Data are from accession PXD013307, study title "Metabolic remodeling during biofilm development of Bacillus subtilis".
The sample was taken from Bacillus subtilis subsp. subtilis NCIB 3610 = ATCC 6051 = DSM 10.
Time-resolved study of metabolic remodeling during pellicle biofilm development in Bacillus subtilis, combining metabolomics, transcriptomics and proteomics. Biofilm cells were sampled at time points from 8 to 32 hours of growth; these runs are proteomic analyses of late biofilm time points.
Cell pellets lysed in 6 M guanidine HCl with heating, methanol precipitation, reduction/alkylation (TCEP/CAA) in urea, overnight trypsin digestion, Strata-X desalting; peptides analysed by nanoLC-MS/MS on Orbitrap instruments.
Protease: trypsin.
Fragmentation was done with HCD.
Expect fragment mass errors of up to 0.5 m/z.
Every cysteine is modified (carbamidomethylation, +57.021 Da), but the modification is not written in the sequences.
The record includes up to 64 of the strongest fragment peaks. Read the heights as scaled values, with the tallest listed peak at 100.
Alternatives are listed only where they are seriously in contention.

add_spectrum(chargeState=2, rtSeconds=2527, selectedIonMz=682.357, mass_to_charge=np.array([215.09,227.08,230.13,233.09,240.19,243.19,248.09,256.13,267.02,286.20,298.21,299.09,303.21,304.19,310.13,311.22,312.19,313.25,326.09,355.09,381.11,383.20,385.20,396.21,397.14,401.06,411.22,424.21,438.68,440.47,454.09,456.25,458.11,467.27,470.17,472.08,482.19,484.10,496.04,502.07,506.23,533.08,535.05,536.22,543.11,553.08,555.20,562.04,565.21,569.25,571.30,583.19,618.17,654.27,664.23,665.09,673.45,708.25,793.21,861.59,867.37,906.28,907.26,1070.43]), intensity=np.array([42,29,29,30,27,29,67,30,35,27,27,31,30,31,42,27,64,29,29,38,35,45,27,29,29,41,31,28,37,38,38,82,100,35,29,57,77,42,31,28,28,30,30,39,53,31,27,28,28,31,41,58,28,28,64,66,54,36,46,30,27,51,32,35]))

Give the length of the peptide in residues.
A total of 12 residues.

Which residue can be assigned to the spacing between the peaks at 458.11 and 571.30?
Between the peaks lies a gap of 113.19, matching leucine or isoleucine (L/I), for which the residue mass is 113.08.

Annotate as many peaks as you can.
| m/z | ion |
|---|---|
| 458.11 | y4 |
| 482.19 | y9(2+) |
| 248.09 | y2 |
| 472.08 | b4 |
| 673.45 | precursor-H2O(2+) |
| 543.11 | b5 |
| 906.28 | b8 |
| 793.21 | b7 |
| 401.06 | b3 |
| 571.30 | y5 |
| 454.09 | b4-H2O |
| 708.25 | y6 |
| 907.26 | b8 iso1 |
| 411.22 | y7(2+) |
| 230.13 | y2-H2O |
| 397.14 | b7(2+) |

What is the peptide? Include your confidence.
(-17.03)-QECAALHLPITK
Confidence: confident, 99%

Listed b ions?
b3, b4, b5, b7 and b8.

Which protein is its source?
Thiamine-monophosphate kinase (thiL, O05514), residues 282 to 293.

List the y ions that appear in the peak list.
y2, y4, y5, y6, y7 and y9.